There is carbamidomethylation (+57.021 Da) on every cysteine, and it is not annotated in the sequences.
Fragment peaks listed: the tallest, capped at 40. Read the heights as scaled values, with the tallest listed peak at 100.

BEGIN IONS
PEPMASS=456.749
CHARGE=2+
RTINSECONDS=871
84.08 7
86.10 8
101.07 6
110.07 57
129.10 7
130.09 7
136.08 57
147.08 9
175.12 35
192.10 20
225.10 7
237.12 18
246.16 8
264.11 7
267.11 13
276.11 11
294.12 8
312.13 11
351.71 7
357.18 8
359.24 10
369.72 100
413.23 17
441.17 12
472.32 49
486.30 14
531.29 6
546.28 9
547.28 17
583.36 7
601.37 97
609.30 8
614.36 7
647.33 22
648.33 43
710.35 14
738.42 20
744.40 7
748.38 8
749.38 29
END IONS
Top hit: SSHELLAR (prob. 99%)
Modified residues: none
Molecular formula: C38H65N13O13
Intensity explained: 58%
Bonds covered: 7 of 7
Source protein: Vacuolar ATP synthase subunit d, putative (TGME49_259010, A0A125YPI1)
Location: 118-125
Organism: Toxoplasma gondii
Order not shown by the fragments: none
Peaks accounted for: 369.72: y6(2+); 601.37: y5; 110.07: imm. H; 472.32: y4; 175.12: y1; 738.42: y6; 413.23: y7(2+); 267.11: int. HE; 441.17: b4; 312.13: b3; 359.24: y3; 147.08: a2; 86.10: imm. L/I; 294.12: b3-18; 246.16: y2; 225.10: int. SH; 583.36: y5-18

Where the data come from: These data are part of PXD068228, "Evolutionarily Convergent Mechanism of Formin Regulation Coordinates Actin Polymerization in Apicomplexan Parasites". In terms of species, the sample is from Toxoplasma gondii ME49. Sample details: strain: ME49; extract: in-gel tryptic digest. Protease: trypsin. Spectra were acquired on Orbitrap Eclipse.